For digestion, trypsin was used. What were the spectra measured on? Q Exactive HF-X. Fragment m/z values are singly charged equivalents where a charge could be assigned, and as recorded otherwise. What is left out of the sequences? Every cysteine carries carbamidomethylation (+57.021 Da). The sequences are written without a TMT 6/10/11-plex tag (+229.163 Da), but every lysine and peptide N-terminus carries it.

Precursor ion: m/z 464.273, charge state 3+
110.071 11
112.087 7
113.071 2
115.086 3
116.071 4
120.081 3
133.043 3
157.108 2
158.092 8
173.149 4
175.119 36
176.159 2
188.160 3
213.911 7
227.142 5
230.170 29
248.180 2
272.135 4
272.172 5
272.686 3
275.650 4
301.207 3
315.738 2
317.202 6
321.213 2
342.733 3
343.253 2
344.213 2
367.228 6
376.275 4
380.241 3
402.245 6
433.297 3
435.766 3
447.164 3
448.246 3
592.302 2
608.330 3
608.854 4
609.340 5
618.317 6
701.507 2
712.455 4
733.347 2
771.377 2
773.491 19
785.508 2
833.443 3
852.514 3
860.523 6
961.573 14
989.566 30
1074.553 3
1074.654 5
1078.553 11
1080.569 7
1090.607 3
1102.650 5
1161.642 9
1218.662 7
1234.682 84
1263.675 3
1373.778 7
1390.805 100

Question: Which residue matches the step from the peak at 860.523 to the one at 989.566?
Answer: The gap is 129.043, which matches glutamate (E), residue mass 129.043.

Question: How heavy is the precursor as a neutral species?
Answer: 1389.797 Da, which is the difference m/z − 1.00728 multiplied by 3.

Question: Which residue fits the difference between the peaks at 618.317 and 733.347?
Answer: They sit 115.030 apart, and that matches aspartate (D) (residue mass 115.027).

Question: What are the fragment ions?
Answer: 112.087 immonium R-17; 157.108 y1-18; 158.092 y1-17; 175.119 y1; 230.170 intact tag; 272.135 y2-17; 301.207 b1; 402.245 y3; 608.854 b7(2+); 618.317 y5; 733.347 y6; 773.491 b3; 860.523 b4; 961.573 a5; 989.566 b5; 1074.654 a6; 1090.607 y7; 1102.650 b6; 1390.805 precursor

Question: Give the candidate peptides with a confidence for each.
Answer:
1. AKDSEINR - confident